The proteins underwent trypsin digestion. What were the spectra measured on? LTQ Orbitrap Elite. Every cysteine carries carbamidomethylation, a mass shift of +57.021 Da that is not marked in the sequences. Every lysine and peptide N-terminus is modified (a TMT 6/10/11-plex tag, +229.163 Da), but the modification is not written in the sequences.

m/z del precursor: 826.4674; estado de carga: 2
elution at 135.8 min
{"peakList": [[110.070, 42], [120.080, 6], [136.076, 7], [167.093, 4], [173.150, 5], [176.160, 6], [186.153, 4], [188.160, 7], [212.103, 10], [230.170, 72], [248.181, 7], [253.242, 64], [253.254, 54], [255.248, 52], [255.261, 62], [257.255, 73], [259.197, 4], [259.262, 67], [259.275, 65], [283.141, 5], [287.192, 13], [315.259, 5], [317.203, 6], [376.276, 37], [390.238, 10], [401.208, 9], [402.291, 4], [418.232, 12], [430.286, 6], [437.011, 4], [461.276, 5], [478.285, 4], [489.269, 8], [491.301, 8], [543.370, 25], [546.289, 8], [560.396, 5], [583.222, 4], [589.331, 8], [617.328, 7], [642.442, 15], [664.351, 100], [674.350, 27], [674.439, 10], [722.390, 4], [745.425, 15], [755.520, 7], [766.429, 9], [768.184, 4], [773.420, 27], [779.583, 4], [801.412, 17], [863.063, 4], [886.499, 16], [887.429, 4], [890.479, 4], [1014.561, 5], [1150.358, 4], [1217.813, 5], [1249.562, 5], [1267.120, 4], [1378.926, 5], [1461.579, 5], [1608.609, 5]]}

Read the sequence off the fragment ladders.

A neutral mass of 1650.920 Da follows from the precursor at m/z 826.4674 with charge 2+.

y series | from C-terminus | start H2O + H+ (19.018):
y1 376.276: +357.258 = K(+229.16)
y2 491.301: +115.025 = D
y(n) 766.429: +275.128 = maybe F + Q; order not shown
Step from the final y ion to the whole peptide (MH+): 885.50 = residues left unassigned

Start at 1.007 (a proton) and follow the b series from the N-terminus:
b1 287.192: +286.185 = G with the terminal +229.16
b2 418.232: +131.040 = M
b3 489.269: +71.037 = A
b4 546.289: +57.020 = G
b5 617.328: +71.039 = A
b6 674.350: +57.022 = G
b7 773.420: +99.070 = V
b8 886.499: +113.079 = L/I
b(n) 1014.561: +128.062 = maybe Q, or A + G; order not shown
Gap from the last b ion to MH+ - H2O: 619.36 = residues left unassigned

Joining the ladders at b 1014.561 and y 491.301: 147.07 = F

Putting the steps together: GMAGAGVL[128.062]FDK. This is not a full sequence. L is written for L/I.

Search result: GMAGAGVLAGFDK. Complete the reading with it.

128.062 Da is AG, whose residues add up to 128.059.
Peptide mass: 1650.917 Da (calculated).

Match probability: 0.99
Interpreted peaks: 230.170 = intact tag | 376.276 = y1 | 773.420 = b7 | 674.350 = b6 | 886.499 = b8 | 745.425 = a7 | 287.192 = b1 | 418.232 = b2 | 390.238 = a2 | 766.429 = y5 | 589.331 = a5 | 489.269 = b3 | 546.289 = b4 | 491.301 = y2 | 617.328 = b5 | 120.080 = imm(F) | 461.276 = a3 | 1014.561 = b10 | 259.197 = a1
Probably co-isolated: TFADHVEYIPGGATLNAIK [z=3] - 478.285 = b2 | 560.396 = y3 | 664.351 = b4 | 674.439 = y4 | 801.412 = b5